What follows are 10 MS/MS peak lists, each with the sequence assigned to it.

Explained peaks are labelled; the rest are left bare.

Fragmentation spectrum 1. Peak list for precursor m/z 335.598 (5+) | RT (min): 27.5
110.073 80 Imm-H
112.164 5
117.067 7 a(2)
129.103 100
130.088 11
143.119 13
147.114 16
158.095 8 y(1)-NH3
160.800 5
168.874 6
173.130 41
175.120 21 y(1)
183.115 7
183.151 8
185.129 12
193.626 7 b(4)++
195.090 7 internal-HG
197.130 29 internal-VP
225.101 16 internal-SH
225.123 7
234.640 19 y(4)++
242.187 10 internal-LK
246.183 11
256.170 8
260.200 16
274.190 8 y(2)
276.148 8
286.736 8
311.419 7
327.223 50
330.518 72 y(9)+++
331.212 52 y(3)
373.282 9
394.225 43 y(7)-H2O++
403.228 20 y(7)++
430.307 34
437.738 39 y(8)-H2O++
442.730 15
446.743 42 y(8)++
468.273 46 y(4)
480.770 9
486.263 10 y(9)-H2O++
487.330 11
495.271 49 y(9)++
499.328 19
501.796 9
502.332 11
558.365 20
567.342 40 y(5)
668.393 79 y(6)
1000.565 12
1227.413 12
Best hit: SGLKVTVPSHTVHGVR
Assignment confidence: 0.99
Modifications: none; Chemical formula: C73H124N24O21; Bonds covered: 10 of 15; Protein: HEPACAM family member 2 (HEPACAM2, A8MVW5); Observed mass: 1672.954 Da

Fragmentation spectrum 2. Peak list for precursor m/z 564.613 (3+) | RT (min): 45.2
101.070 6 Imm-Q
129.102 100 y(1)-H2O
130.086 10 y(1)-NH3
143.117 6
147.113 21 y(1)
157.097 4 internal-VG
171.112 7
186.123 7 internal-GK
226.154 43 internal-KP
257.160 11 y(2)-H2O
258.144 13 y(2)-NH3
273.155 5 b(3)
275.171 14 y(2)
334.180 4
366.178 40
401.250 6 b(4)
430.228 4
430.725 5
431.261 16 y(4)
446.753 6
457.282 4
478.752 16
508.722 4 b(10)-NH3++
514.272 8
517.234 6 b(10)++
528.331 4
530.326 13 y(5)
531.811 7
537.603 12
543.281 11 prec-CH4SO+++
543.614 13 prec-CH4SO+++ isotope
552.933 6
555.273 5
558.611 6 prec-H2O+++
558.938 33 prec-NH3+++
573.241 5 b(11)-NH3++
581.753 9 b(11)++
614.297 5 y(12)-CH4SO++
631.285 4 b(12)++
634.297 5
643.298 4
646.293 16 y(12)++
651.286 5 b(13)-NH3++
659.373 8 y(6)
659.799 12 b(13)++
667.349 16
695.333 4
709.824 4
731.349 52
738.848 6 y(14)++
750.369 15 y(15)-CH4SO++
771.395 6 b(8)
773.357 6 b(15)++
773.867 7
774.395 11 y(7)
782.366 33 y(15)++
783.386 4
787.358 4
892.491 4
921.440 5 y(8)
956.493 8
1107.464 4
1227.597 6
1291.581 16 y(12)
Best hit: KSGKPSGEM(+15.99)DEVGVQK
Assignment confidence: 0.99
Modifications: oxidation on M9; Chemical formula: C69H118N20O27S; Bonds covered: 12 of 15; Protein: Macrophage-expressed gene 1 protein (MPEG1, Q2M385); Observed mass: 1690.817 Da

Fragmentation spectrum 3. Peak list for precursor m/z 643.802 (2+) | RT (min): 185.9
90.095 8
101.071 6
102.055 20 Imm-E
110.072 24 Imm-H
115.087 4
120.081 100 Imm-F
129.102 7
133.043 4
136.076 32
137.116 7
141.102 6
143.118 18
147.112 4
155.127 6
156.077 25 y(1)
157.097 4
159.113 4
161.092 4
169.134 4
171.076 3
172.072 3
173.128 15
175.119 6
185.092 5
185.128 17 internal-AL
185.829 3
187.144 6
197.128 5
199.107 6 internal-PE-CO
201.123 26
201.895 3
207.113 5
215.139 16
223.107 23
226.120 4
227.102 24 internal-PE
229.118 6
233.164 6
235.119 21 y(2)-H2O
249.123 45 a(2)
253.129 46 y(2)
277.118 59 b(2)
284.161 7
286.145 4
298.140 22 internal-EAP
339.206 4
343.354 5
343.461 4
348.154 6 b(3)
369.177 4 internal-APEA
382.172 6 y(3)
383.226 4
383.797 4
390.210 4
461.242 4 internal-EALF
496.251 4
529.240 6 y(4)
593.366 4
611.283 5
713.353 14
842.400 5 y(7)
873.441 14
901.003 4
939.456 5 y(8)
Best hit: FEAPEALFQ(+0.98)PH
Assignment confidence: 0.90
Modifications: deamidation on Q9; Chemical formula: C61H83N13O18; Bonds covered: 7 of 10; Protein: Actin-related protein 2 (ACTR2, P61160); Observed mass: 1285.589 Da

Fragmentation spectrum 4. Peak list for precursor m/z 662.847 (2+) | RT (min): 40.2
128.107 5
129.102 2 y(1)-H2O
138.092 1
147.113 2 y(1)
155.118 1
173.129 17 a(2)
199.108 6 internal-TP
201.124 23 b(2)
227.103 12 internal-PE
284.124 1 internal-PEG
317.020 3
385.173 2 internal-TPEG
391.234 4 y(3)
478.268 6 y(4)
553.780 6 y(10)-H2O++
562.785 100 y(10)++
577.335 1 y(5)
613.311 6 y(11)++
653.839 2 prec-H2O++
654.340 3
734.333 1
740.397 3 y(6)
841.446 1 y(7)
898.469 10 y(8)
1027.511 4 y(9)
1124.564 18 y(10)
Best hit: VTPEGTYVSPFK
Assignment confidence: 0.99
Modifications: none; Chemical formula: C62H93N13O19; Bonds covered: 10 of 11; Protein: Peroxisomal acyl-coenzyme A oxidase 3 (ACOX3, O15254); Observed mass: 1323.679 Da

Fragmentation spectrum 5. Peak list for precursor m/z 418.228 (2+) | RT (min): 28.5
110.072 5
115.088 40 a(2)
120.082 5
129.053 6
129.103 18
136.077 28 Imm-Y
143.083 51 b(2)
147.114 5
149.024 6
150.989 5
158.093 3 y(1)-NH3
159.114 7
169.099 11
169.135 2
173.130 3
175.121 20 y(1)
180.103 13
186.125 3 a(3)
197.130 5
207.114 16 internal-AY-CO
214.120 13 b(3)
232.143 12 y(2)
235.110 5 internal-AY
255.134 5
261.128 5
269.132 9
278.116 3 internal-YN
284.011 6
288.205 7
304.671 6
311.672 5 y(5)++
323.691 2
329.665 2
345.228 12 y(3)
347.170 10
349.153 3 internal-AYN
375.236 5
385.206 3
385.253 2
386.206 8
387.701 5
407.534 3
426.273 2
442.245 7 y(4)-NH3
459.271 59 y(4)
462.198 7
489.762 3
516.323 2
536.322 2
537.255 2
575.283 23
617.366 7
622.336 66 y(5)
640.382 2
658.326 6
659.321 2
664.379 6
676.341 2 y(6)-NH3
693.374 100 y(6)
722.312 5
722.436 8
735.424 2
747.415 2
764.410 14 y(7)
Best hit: AAAYNLGR
Assignment confidence: 0.99
Modifications: none; Chemical formula: C36H58N12O11; Bonds covered: 7 of 7; Protein: LRP2-binding protein (LRP2BP, Q9P2M1); Observed mass: 834.441 Da

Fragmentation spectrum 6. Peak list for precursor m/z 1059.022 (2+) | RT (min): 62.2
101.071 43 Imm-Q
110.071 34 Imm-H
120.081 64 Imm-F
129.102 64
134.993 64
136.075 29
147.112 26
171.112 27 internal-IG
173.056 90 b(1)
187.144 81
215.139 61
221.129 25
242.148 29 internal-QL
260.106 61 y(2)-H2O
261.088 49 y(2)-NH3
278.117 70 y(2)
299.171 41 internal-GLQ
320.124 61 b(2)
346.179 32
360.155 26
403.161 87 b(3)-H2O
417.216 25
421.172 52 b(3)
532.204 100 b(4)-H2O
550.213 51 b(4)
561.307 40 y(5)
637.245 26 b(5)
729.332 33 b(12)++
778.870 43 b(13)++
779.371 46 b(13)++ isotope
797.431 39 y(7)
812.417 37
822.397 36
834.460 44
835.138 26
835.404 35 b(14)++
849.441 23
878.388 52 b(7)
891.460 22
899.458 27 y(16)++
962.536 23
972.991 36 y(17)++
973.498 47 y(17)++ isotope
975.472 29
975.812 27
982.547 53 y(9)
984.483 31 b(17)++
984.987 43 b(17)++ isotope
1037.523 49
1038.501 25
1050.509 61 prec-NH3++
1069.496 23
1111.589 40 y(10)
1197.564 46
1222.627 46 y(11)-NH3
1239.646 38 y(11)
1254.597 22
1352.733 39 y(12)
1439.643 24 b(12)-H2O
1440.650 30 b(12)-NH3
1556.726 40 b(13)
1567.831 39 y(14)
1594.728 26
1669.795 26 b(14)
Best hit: (+43.01)-EFTESQLQEGKHVIGLQM
Assignment confidence: 0.99
Modifications: carbamylation on the N-terminus; Chemical formula: C91H145N25O31S; Bonds covered: 15 of 17; Protein: Transgelin (TAGLN, Q01995); Observed mass: 2116.029 Da

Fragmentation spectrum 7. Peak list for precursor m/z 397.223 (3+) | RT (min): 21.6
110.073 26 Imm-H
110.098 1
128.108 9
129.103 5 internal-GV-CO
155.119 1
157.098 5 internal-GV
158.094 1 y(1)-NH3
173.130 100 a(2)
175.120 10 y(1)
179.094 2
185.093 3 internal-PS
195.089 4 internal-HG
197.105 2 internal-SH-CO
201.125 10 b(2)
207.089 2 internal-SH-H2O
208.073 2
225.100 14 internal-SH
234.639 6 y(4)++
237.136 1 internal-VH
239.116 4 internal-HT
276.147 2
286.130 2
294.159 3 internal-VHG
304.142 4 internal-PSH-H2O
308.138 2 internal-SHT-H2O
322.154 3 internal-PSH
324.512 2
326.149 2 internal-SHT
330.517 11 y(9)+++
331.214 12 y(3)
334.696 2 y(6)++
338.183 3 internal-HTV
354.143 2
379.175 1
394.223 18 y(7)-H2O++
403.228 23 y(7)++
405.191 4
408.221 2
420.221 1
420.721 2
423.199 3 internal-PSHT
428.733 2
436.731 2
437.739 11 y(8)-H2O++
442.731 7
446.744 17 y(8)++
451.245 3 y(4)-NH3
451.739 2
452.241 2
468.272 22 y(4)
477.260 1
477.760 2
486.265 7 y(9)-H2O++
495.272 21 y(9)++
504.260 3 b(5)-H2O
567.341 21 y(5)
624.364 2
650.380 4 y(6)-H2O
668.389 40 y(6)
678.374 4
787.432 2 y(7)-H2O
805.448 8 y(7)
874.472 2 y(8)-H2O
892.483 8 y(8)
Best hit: TVPSHTVHGVR
Assignment confidence: 0.99
Modifications: none; Chemical formula: C51H84N18O15; Bonds covered: 8 of 10; Protein: HEPACAM family member 2 (HEPACAM2, A8MVW5); Observed mass: 1188.647 Da

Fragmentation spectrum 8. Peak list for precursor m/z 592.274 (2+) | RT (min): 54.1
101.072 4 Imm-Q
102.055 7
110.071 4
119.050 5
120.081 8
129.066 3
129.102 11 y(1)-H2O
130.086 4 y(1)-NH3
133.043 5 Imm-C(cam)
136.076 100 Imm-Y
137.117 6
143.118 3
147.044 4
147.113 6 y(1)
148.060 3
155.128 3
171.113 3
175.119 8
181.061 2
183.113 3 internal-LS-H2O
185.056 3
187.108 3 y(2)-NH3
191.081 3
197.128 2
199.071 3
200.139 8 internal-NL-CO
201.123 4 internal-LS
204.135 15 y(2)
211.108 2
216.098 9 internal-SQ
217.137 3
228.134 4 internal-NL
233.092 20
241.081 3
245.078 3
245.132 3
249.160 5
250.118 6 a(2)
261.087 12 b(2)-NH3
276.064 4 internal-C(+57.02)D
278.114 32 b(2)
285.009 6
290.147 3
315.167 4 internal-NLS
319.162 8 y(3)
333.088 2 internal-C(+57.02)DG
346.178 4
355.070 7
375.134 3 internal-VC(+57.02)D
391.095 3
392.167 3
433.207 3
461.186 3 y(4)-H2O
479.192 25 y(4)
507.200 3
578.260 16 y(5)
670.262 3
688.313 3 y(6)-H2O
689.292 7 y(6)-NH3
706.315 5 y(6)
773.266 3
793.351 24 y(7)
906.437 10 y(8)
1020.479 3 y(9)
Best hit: YNLSQVC(+57.02)DGK
Assignment confidence: 0.99
Modifications: carbamidomethylation on C7; Chemical formula: C49H78N14O18S; Bonds covered: 9 of 9; Protein: Fatty acid synthase (FASN, P49327); Observed mass: 1182.533 Da

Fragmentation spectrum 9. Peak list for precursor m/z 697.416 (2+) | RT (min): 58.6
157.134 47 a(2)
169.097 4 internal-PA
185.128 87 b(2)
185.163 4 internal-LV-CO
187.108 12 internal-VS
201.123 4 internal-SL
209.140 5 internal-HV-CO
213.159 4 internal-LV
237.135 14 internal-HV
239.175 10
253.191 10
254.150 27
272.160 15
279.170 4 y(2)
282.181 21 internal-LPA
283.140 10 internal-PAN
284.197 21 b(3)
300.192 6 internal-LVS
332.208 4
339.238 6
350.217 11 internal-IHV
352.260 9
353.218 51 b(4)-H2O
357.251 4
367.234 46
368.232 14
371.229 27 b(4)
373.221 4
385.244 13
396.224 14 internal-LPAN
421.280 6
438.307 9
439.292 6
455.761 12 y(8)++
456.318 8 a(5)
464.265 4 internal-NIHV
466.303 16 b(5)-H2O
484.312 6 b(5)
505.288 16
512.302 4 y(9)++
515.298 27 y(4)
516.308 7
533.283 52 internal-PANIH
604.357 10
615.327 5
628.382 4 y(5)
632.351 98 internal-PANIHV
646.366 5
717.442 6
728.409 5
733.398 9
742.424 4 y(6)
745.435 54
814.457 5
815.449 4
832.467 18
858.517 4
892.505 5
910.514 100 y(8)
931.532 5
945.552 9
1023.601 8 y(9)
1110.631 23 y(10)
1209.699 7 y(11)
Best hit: ALVSLPANIHVLF
Assignment confidence: 0.99
Modifications: none; Chemical formula: C67H108N16O16; Bonds covered: 8 of 12; Protein: BPI fold-containing family B member 3 (BPIFB3, P59826); Observed mass: 1392.817 Da

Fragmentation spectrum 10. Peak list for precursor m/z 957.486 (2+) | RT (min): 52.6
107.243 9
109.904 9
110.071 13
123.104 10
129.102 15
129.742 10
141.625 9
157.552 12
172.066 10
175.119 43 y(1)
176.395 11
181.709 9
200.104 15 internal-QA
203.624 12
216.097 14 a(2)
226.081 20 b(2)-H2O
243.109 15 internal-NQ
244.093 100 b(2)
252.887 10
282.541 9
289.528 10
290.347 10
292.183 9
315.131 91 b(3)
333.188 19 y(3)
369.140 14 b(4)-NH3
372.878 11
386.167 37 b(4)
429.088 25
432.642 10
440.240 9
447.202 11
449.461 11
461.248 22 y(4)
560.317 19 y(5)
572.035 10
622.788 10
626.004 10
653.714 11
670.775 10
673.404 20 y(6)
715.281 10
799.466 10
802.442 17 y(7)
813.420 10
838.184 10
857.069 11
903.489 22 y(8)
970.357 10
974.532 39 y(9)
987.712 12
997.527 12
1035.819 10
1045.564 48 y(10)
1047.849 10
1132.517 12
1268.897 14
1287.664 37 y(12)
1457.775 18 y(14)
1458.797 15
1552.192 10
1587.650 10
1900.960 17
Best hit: NEAAAGLNQAATELVQASR
Assignment confidence: 0.99
Modifications: none; Chemical formula: C78H132N26O30; Bonds covered: 14 of 18; Protein: Talin-1 (TLN1, Q9Y490); Observed mass: 1912.957 Da

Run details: Taxon: Homo sapiens. Frag. method: HCD.